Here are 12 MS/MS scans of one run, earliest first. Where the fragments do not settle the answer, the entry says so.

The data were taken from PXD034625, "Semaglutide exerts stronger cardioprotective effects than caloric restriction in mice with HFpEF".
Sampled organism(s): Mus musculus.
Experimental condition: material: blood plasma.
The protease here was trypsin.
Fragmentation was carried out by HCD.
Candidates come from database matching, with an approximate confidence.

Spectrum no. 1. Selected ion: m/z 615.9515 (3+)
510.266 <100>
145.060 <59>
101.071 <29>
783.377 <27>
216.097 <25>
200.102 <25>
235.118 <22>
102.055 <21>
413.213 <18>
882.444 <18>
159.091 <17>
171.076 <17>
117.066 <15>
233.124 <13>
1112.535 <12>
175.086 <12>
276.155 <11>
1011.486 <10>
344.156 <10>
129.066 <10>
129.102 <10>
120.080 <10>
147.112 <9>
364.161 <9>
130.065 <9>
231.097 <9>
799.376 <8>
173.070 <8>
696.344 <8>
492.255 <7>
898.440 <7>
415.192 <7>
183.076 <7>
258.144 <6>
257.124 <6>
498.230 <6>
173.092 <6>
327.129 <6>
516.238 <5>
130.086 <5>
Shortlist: unassigned

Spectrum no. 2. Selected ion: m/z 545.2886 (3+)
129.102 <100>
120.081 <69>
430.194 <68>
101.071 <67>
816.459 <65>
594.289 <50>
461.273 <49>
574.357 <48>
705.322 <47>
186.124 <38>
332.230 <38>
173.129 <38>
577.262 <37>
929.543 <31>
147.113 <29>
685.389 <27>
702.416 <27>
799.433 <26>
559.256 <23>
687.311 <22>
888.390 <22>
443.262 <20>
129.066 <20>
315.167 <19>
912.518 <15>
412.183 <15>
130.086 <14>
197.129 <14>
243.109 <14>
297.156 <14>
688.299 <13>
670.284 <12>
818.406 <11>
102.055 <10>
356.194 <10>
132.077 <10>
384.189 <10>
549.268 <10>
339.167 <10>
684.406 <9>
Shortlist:
#1 (fo)-KGTDFQLNQLEGKK: high, 85%
Theoretical neutral mass: 1632.8471 Da
Bonds covered: 10 of 13
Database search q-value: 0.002
Stretches of unproven order: K1-T3, G12-K13
Interpreted peaks: [(101.071, "immonium Q"), (102.055, "immonium E"), (120.081, "immonium F"), (129.102, "a1+"), (130.086, "y1-NH3+"), (147.113, "y1+"), (186.124, "a2+"), (243.109, "int. NQ"), (297.156, "b3-H2O+"), (315.167, "b3+"), (332.230, "y3+"), (356.194, "int. QLN"), (412.183, "b4-H2O+"), (430.194, "b4+"), (443.262, "y4-H2O+"), (461.273, "y4+"), (549.268, "a5+"), (559.256, "b5-H2O+"), (574.357, "y5+"), (577.262, "b5+"), (684.406, "y6-H2O+"), (685.389, "y6-NH3+"), (687.311, "b6-H2O+"), (688.299, "b6-NH3+"), (702.416, "y6+"), (705.322, "b6+"), (799.433, "y7-NH3+"), (816.459, "y7+"), (818.406, "b7+"), (912.518, "y8-NH3+"), (929.543, "y8+")]

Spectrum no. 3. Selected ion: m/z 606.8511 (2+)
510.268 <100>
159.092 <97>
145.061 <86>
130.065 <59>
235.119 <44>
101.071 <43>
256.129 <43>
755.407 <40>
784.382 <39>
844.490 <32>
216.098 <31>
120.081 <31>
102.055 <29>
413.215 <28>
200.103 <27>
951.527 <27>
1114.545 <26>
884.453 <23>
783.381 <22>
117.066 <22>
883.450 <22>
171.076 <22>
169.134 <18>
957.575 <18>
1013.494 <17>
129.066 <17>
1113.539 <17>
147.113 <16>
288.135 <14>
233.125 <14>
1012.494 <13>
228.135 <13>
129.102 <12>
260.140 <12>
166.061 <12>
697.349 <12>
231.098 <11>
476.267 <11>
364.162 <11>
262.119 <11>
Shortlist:
#1 (fo)-QVLNQIDKVK: very low, 25%
Interpreted peaks: [(101.071, "immonium Q"), (129.066, "a1+"), (129.102, "y1-H2O+"), (147.113, "y1+"), (228.135, "a2+"), (256.129, "b2+"), (844.490, "y7+"), (957.575, "y8+")]

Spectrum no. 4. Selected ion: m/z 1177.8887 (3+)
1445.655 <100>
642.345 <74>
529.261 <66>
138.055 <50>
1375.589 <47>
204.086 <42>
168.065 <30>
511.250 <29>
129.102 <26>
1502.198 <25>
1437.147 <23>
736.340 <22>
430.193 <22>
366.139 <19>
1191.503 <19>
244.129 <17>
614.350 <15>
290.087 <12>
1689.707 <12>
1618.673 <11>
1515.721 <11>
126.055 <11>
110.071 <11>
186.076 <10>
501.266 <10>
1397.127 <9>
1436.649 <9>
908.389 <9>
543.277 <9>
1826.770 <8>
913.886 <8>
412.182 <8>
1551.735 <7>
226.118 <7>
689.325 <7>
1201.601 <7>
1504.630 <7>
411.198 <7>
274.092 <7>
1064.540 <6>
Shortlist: not identified

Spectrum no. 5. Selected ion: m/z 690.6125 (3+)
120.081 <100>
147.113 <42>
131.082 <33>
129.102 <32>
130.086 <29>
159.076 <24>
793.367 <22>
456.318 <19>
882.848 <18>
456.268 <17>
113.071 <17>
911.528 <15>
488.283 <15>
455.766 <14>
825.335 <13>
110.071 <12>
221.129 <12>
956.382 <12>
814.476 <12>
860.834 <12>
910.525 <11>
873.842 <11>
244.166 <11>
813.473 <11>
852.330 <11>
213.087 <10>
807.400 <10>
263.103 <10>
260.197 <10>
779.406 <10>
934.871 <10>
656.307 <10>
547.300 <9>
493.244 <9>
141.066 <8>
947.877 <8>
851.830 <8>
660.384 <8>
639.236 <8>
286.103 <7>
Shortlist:
#1 GTFDVEC(cam)LTTDHYTGGMK with a calcium ion in place of two protons (+37.947 Da); the site is not settled: low, 40%
Interpreted peaks: [(110.071, "immonium H"), (120.081, "immonium F"), (129.102, "y1-H2O+"), (130.086, "y1-NH3+"), (131.082, "a2+"), (141.066, "b2-H2O+"), (147.113, "y1+"), (159.076, "b2+"), (263.103, "int. FD"), (493.244, "y5+"), (656.307, "y6+"), (793.367, "y7+"), (825.335, "y14++"), (873.842, "y15-H2O++"), (882.848, "y15++"), (947.877, "y16-NH3++"), (956.382, "y16++")]

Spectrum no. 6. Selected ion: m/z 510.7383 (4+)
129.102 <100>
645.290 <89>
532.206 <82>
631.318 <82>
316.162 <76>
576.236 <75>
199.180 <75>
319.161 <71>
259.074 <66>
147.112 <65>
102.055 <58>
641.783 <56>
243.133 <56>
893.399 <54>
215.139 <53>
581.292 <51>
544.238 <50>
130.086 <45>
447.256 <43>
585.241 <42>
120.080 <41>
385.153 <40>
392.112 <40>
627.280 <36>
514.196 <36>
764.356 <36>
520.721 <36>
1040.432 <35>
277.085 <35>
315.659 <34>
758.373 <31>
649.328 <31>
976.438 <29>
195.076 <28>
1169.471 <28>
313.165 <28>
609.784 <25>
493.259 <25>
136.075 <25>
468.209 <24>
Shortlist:
#1 M(ox)GPTELLIEMEDW(diox)KGDK: moderate, 80%
#2 M(ox)GPTELLIEM(diox)EDWKGDK: very low, 10%
Positional isomers that this scan does not fully resolve.
Interpreted peaks under the best match: [(102.055, "immonium E"), (129.102, "y1-H2O+"), (130.086, "y1-NH3+"), (147.112, "y1+"), (215.139, "int. EL-CO"), (243.133, "int. EL"), (319.161, "y3+"), (385.153, "b4-H2O+"), (447.256, "y4+"), (468.209, "b5-CH4SO+"), (514.196, "b5-H2O+"), (520.721, "y8++"), (532.206, "b5+"), (576.236, "y9-H2O++"), (581.292, "b6-CH4SO+"), (585.241, "y9++"), (627.280, "b6-H2O+"), (641.783, "y10++"), (645.290, "b6+"), (758.373, "b7+"), (1040.432, "y8+"), (1169.471, "y9+")]

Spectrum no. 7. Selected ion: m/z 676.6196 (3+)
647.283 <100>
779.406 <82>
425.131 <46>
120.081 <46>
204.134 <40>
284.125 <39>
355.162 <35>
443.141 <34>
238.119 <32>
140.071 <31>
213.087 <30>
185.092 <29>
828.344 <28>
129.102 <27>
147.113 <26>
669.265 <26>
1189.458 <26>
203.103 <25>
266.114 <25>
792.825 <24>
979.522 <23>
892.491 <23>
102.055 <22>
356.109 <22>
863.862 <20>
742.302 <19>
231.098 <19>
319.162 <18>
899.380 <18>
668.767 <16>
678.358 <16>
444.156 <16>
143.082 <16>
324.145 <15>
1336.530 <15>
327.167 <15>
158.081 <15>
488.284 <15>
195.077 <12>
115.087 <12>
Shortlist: no peptide assigned

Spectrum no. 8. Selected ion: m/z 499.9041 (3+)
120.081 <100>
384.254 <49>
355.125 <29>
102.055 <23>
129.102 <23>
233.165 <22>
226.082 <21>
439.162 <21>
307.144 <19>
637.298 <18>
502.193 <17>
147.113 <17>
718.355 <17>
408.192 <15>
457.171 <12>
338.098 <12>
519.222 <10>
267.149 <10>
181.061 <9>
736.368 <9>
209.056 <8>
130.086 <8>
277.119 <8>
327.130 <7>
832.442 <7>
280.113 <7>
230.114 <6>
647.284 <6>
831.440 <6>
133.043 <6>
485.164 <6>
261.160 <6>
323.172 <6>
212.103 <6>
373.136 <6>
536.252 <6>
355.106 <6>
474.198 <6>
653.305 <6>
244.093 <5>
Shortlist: unknown

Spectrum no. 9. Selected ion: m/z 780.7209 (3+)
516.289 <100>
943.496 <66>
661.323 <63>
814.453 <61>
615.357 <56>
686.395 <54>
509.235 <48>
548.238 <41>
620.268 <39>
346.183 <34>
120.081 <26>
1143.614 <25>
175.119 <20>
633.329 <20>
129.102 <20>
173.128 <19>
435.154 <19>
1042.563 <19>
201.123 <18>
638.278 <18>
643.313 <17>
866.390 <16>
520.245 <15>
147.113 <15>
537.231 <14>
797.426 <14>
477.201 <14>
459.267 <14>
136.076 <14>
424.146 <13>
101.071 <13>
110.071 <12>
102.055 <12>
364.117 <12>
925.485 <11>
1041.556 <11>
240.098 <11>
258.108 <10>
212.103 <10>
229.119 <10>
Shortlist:
#1 IASM(ox)EIPND(-h2o)DITVEQAVGLGNR: low, 45%
#2 IASM(ox)EIPNDD(-h2o)ITVEQAVGLGNR: low, 40%
Positional isomers that this scan does not fully resolve.
Interpreted peaks under the best match: [(101.071, "immonium Q"), (102.055, "immonium E"), (173.128, "int. TV-CO"), (175.119, "y1+"), (201.123, "int. TV"), (212.103, "int. PN"), (229.119, "int. DI"), (240.098, "int. EQ-H2O"), (258.108, "int. EQ"), (346.183, "y3+"), (364.117, "int. SM(ox)E"), (424.146, "int. PND(-h2o)D"), (435.154, "int. ASM(ox)E"), (459.267, "y4+"), (477.201, "int. SM(ox)EI"), (516.289, "y5+"), (520.245, "a5+"), (537.231, "int. PND(-h2o)DI"), (548.238, "b5+"), (615.357, "y6+"), (633.329, "a6+"), (638.278, "int. PND(-h2o)DIT"), (643.313, "b6-H2O+"), (661.323, "b6+"), (686.395, "y7+"), (797.426, "y8-NH3+"), (814.453, "y8+"), (925.485, "y9-H2O+"), (943.496, "y9+"), (1042.563, "y10+"), (1143.614, "y11+")]

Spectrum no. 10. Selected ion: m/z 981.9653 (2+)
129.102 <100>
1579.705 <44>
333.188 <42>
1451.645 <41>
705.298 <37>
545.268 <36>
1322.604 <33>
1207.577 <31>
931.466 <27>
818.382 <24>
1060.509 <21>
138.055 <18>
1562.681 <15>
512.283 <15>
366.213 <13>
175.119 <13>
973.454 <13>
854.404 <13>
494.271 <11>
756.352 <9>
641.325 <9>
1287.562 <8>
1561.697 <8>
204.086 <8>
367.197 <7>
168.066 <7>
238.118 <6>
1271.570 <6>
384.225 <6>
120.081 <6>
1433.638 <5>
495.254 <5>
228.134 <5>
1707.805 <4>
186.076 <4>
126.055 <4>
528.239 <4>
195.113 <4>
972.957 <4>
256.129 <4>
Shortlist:
#1 (fo)-NLKQEDFELLC(cam)PDGTR: high, 90%
Theoretical neutral mass: 1961.9153 Da
Bonds covered: 12 of 15
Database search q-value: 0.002
Stretches of unproven order: N1-L2, P12-D13, G14-T15
Interpreted peaks: [(120.081, "immonium F"), (175.119, "y1+"), (228.134, "a2+"), (238.118, "b2-H2O+"), (256.129, "b2+"), (333.188, "y3+"), (366.213, "b3-H2O+"), (367.197, "b3-NH3+"), (384.225, "b3+"), (494.271, "b4-H2O+"), (495.254, "b4-NH3+"), (512.283, "b4+"), (528.239, "y5-NH3+"), (545.268, "y5+"), (641.325, "b5+"), (705.298, "y6+"), (756.352, "b6+"), (818.382, "y7+"), (854.404, "y14++"), (931.466, "y8+"), (972.957, "prec-H2O++"), (973.454, "prec-NH3++"), (1060.509, "y9+"), (1207.577, "y10+"), (1322.604, "y11+"), (1433.638, "y12-H2O+"), (1451.645, "y12+"), (1561.697, "y13-H2O+"), (1562.681, "y13-NH3+"), (1579.705, "y13+"), (1707.805, "y14+")]

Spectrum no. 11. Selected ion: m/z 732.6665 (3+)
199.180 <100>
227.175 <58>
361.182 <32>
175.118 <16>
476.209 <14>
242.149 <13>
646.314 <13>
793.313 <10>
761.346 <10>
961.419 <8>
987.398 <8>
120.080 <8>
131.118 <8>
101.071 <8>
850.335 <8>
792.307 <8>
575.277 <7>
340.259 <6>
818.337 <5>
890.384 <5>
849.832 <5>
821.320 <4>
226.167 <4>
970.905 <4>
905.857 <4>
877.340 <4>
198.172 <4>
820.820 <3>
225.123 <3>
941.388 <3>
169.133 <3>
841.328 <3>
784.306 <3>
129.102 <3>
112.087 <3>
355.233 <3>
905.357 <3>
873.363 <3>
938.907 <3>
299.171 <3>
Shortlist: none found

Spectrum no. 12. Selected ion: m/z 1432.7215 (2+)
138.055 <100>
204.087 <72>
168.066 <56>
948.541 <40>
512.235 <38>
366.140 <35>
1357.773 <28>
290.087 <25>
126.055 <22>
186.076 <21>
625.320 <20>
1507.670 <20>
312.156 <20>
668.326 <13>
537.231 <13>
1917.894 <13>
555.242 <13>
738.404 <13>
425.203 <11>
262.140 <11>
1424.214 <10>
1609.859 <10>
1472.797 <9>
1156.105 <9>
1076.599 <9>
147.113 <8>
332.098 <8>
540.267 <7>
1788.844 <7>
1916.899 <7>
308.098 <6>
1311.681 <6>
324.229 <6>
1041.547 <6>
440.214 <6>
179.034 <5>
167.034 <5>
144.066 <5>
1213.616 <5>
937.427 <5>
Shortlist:
#1 (fo)-QSPVDIDTATAQHDPALQPLLISYDK: high, 85%
Theoretical neutral mass: 2863.4240 Da
Bonds covered: 15 of 25
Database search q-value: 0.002
Stretches of unproven order: Q1-V4, T8-Q12, P15-L17, P19-L20
Interpreted peaks: [(147.113, "y1+"), (262.140, "y2+"), (312.156, "int. PVD"), (324.229, "int. PLL"), (425.203, "y3+"), (440.214, "b4+"), (512.235, "y4+"), (537.231, "b5-H2O+"), (540.267, "int. PVDID"), (555.242, "b5+"), (625.320, "y5+"), (668.326, "b6+"), (738.404, "y6+"), (937.427, "b9-H2O+"), (948.541, "y8+"), (1041.547, "y19++"), (1076.599, "y9+"), (1357.773, "y12+"), (1424.214, "prec-NH3++"), (1472.797, "y13+"), (1507.670, "b14+"), (1609.859, "y14+"), (1788.844, "b17+"), (1916.899, "b18+"), (1917.894, "b18+ M+1")]